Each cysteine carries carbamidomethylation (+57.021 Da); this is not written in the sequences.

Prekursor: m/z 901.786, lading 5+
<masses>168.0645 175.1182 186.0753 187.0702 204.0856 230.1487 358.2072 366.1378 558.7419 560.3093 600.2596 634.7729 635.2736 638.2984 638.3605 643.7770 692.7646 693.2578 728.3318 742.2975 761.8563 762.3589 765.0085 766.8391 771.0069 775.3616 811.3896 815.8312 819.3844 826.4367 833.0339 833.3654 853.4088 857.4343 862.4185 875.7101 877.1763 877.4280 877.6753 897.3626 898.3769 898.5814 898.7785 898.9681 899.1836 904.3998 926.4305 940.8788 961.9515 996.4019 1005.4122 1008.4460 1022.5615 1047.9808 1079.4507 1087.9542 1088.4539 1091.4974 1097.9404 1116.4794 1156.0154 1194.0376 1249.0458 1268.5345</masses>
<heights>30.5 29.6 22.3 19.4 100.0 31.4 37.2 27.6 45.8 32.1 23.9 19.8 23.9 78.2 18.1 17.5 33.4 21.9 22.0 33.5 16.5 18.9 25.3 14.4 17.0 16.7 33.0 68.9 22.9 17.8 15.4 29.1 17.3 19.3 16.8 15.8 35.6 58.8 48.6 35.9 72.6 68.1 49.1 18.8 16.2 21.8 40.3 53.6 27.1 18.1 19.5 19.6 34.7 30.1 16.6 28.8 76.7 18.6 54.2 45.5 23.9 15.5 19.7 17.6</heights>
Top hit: TKQPQENTTHVEEVTEAGDSEGEQSYFVST[Phospho]PDEHPGGHDR, 90% or TKQPQENTTHVEEVTEAGDSEGEQSYFVS[Phospho]TPDEHPGGHDR, 5%
Molecular formula: C184H275N54O77P
Explained intensity: 58%
Cleavages seen: 20 of 39
Measured neutral mass: 4503.894 Da
Residues whose order the peaks leave open: T1-K2, P4-E13, T15-E16, G18-D19, G22-E23, S29-T30, P31-D32, P35-D39
Peak identities under the best match:
175.1182 y1+
638.2984 y6+
775.3616 y7+
904.3998 y8+
1116.4794 y10+
558.7419 y10++
692.7646 y12++
742.2975 y13++
815.8312 y14++
897.3626 y15++
940.8788 y16++
1097.9404 y19++
230.1487 b2+
358.2072 b3+
761.8563 b13++
811.3896 b14++
926.4305 b16++
961.9515 b17++
1047.9808 b19++
1091.4974 b20++
1156.0154 b21++
771.0069 b21+++
1249.0458 b23++
833.0339 b23+++
600.2596 y11-H3PO4++
643.7770 y12-H3PO4++
766.8391 y14-H3PO4++
996.4019 y17-NH3++
853.4088 b15-NH3++
898.3769 precursor-NH3^5
187.0702 internal EG
762.3589 b13++ 13C
833.3654 b23+++ 13C
898.5814 precursor-NH3^5 13C
898.7785 precursor-NH3^5 13C2

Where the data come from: Proteins were proteolysed with trypsin. The fragmentation method was HCD.